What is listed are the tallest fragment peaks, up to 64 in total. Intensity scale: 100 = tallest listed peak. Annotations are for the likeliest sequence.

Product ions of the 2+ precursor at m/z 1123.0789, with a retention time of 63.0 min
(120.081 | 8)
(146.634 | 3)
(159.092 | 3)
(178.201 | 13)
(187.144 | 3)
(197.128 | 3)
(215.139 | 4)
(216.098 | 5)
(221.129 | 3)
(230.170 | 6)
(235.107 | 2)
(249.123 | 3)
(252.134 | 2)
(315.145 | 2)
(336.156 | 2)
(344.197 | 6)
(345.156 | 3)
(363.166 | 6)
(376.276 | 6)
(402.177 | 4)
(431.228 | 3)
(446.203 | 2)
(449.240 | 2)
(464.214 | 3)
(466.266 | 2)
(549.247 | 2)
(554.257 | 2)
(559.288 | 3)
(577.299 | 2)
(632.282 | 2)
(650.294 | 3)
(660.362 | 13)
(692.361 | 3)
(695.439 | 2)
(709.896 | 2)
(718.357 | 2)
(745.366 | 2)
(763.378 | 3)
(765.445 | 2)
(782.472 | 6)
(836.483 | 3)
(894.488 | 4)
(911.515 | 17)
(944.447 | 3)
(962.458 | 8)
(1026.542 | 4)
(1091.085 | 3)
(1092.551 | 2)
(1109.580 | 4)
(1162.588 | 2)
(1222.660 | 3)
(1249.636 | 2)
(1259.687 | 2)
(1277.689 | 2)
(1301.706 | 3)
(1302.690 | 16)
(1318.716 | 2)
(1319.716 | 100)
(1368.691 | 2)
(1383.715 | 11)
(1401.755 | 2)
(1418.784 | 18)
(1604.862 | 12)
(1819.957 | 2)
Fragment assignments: 376.276 = y1+ +K[TMT6plex], 695.439 = y3+ +YR, 782.472 = y4+ +S, 911.515 = y5+ +E, 1026.542 = y6+ +D, 1383.715 = y9+ +PLM[Oxidation], 692.361 = y9++, 215.139 = b2+ +IT, 449.240 = b4+ +FS, 577.299 = b5+ +Q, 763.378 = b6+ +W, 765.445 = y4-NH3+, 894.488 = y5-NH3+, 1109.580 = y7-CH4SO+, 1222.660 = y8-CH4SO+, 1319.716 = y9-CH4SO+, 660.362 = y9-CH4SO++, 1418.784 = y10-CH4SO+, 1604.862 = y11-CH4SO+, 1819.957 = y13-CH4SO+, 197.128 = b2-H2O+, 344.197 = b3-H2O+, 431.228 = b4-H2O+, 559.288 = b5-H2O+, 745.366 = b6-H2O+, 187.144 = a2+, 1091.085 = p-CH4SO++, 336.156 = internal-TFS, 345.156 = internal-FSQ-H2O, 363.166 = internal-FSQ, 402.177 = internal-SQW, 464.214 = internal-TFSQ, 549.247 = internal-FSQW, 120.081 = imm F, 159.092 = imm W, 230.170 = intact tag
Best hit: ITFSQWVPLM[Oxidation]DESYRK[TMT6plex] [0.95]
Modified residues: oxidation on M10 and a TMT 6/10/11-plex tag on K16
Calculated mass: 2244.1452 Da
Precursor mass error: -0.9 ppm
Share of listed intensity explained: 74%
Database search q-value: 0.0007
Source protein: Bifunctional epoxide hydrolase 2 (Ephx2, P34914)
Protein positions: 58-73
Observed mass: 2244.143 Da

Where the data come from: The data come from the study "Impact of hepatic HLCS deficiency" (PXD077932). Material from Mus musculus was analysed. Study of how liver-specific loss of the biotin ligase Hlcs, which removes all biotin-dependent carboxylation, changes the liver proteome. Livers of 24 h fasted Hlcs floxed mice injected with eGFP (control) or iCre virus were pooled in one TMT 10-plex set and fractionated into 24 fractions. Sample conditions: run type: fraction series; material: liver; genotype: Hlcs floxed; time: 24 h fasted; tmt mix: eGFP-injected control and iCre-injected Hlcs liver knockout; fraction: 7. Digestion protease: trypsin. Acquisition: HCD on Orbitrap Fusion Lumos.